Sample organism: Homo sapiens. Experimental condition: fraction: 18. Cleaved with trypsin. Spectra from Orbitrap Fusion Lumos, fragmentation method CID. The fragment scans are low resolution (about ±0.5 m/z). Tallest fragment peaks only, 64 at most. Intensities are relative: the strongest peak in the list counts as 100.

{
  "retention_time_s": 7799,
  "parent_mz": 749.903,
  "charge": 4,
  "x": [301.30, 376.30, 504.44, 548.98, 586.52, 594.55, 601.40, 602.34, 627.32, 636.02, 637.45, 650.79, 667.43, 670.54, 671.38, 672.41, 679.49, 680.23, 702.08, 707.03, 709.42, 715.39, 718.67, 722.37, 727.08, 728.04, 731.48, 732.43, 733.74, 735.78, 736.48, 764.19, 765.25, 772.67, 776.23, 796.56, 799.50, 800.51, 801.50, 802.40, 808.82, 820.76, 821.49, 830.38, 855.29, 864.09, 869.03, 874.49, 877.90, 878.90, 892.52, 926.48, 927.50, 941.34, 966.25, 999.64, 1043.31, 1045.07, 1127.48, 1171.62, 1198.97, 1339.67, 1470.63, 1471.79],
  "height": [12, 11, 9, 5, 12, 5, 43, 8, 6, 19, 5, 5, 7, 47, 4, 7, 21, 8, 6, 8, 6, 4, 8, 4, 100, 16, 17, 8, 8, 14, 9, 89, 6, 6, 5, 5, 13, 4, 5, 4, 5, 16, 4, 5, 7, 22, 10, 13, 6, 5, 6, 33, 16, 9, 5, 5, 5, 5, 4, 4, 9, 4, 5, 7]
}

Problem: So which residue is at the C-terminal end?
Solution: K (lysine).

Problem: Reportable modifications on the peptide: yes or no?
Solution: Yes, this peptide has a TMT 6/10/11-plex tag on the N-terminus and a TMT 6/10/11-plex tag on K25.

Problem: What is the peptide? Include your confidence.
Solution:
1. [TMT6plex]-AEVMAPDVEVSLPSVEVDVEAPGAK[TMT6plex] (very high, 99%)

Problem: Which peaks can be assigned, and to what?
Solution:
301.30	b1+
376.30	y1+
504.44	y3+
586.52	b9++
601.40	y4+
602.34	y4+ M+1
636.02	b10++
672.41	y5+
679.49	b11++
715.39	y12++
727.08	b12-H2O++
731.48	b5+
732.43	b5+ M+1
735.78	b12++
764.19	y13++
801.50	y6+
820.76	y14++
864.09	y15++
1171.62	b9+
1198.97	b21++

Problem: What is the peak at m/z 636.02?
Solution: Assignment for m/z 636.02: b10++, i.e. the first 10 residues (AEVMAPDVEV), charge 2+.

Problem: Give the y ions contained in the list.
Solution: y1, y3, y4, y5, y6, y12, y13, y14 and y15.